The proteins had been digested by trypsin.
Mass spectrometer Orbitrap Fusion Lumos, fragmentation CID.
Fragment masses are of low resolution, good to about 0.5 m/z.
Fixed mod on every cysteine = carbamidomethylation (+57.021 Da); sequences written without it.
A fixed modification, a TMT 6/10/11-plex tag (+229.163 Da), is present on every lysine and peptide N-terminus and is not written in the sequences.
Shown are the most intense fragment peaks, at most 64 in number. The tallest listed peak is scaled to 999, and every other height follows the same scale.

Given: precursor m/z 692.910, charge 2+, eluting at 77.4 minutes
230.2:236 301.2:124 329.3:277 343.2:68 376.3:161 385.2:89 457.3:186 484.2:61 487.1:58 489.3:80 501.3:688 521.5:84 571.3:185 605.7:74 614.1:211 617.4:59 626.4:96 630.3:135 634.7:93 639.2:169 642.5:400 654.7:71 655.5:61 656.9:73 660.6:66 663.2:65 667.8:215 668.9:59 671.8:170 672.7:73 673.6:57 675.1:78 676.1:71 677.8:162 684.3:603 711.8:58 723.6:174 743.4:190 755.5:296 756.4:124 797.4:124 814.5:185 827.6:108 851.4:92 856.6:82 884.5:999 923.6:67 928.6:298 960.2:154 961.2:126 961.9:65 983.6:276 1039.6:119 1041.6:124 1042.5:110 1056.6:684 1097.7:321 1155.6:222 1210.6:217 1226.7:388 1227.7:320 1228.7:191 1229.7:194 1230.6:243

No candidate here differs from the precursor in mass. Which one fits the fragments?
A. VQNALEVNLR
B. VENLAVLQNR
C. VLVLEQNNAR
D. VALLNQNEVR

A

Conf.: 0.99
Assigned peaks: 301.2 (a1+); 329.3 (b1+); 385.2 (y3-NH3+); 457.3 (b2+); 484.2 (y4-NH3+); 501.3 (y4+); 571.3 (b3+); 630.3 (y5+); 642.5 (b4+); 684.3 (precursor-H2O++); 743.4 (y6+); 755.5 (b5+); 756.4 (b5+ 13C); 797.4 (y7-NH3+); 814.5 (y7+); 856.6 (a6+); 884.5 (b6+); 928.6 (y8+); 983.6 (b7+); 1039.6 (y9-NH3+); 1056.6 (y9+); 1097.7 (b8+); 1210.6 (b9+)